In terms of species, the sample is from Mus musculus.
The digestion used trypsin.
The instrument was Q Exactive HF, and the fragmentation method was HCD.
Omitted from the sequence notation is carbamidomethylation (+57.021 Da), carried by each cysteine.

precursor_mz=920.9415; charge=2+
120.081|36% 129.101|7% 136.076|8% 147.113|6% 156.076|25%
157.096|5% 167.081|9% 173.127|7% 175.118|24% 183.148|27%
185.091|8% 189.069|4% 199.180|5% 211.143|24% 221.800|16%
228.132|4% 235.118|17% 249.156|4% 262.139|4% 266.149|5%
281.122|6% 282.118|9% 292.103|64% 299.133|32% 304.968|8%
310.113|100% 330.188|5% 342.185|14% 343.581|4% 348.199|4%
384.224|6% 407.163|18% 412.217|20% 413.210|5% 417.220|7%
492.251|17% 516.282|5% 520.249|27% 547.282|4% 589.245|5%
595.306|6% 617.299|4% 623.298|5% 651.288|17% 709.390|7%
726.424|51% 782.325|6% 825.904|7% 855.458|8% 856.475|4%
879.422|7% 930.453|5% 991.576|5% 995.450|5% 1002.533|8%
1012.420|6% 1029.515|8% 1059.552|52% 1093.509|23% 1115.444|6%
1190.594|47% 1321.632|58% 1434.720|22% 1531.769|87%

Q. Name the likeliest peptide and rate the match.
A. GDHPIMMGFEPLVNQR (firm, 99%)

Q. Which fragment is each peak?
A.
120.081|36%[imm. F] 129.101|7%[?] 136.076|8%[?] 147.113|6%[?] 156.076|25%[?]
157.096|5%[?] 167.081|9%[?] 173.127|7%[?] 175.118|24%[y1] 183.148|27%[int. PI-CO]
185.091|8%[?] 189.069|4%[int. MG] 199.180|5%[?] 211.143|24%[int. PI] 221.800|16%[?]
228.132|4%[?] 235.118|17%[int. HP] 249.156|4%[?] 262.139|4%[?] 266.149|5%[?]
281.122|6%[?] 282.118|9%[a3] 292.103|64%[b3-H2O] 299.133|32%[?] 304.968|8%[?]
310.113|100%[b3] 330.188|5%[?] 342.185|14%[int. PIM] 343.581|4%[?] 348.199|4%[int. HPI]
384.224|6%[?] 407.163|18%[b4] 412.217|20%[?] 413.210|5%[?] 417.220|7%[y3]
492.251|17%[a5] 516.282|5%[y4] 520.249|27%[b5] 547.282|4%[?] 589.245|5%[?]
595.306|6%[?] 617.299|4%[?] 623.298|5%[a6] 651.288|17%[b6] 709.390|7%[y6-NH3]
726.424|51%[y6] 782.325|6%[b7] 825.904|7%[y14-H2O^2] 855.458|8%[y7] 856.475|4%[?]
879.422|7%[?] 930.453|5%[?] 991.576|5%[?] 995.450|5%[?] 1002.533|8%[y8]
1012.420|6%[?] 1029.515|8%[?] 1059.552|52%[y9] 1093.509|23%[?] 1115.444|6%[?]
1190.594|47%[y10] 1321.632|58%[y11] 1434.720|22%[y12] 1531.769|87%[y13]

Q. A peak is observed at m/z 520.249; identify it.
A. m/z 520.249 corresponds to b5, i.e. the first 5 residues (GDHPI), charge 1+.